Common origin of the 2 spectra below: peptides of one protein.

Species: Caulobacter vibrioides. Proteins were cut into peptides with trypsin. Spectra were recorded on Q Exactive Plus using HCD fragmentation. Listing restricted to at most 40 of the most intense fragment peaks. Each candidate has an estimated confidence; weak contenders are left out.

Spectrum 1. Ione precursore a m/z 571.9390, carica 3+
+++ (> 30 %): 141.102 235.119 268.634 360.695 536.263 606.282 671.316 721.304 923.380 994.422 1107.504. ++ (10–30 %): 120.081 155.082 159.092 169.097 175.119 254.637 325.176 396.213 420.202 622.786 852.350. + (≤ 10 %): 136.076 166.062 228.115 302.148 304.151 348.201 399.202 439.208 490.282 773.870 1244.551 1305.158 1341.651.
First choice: APGFPHLAAMDWMNR, probability 0.99
Assigned peaks:
120.08	Imm-F
141.10	a2
155.08	internal-PG
159.09	Imm-W
169.10	b2
175.12	y1
235.12	internal-PH
302.15	internal-PGF
304.15	b6++
348.20	internal-PHL
360.70	b7++
396.21	b8++
399.20	internal-PGFP
420.20	y3
439.21	internal-GFPH
536.26	internal-PGFPH
606.28	y4
622.79	y10++
671.32	y11++
721.30	y5
852.35	y6
923.38	y7
994.42	y8
1107.50	y9

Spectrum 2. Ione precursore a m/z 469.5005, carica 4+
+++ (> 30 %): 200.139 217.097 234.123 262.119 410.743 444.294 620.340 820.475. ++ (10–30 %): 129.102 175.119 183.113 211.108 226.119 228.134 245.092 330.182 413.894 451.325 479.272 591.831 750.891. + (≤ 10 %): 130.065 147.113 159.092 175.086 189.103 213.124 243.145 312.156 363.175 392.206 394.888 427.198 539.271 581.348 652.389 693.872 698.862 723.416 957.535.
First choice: FNINFGPQHPAAHGVLR, probability 0.99
Assigned peaks:
175.12	y1
200.14	internal-NI-CO
226.12	internal-PQ
228.13	internal-NI
234.12	a2
245.09	b2-NH3
262.12	b2
363.18	internal-PQH
394.89	y11+++
410.74	y8++
413.89	y12+++
444.29	y4
479.27	y9++
581.35	y5
591.83	y11++
620.34	y12++
652.39	y6
693.87	y13++
750.89	y14++
820.48	y8
957.54	y9

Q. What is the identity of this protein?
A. NADH-quinone oxidoreductase subunit D (nuoD, Q9A6X4).

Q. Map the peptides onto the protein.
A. FNINFGPQHPAAHGVLR (13-29), APGFPHLAAMDWMNR (361-375).

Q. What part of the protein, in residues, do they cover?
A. Covered residues: 32/398 (8%).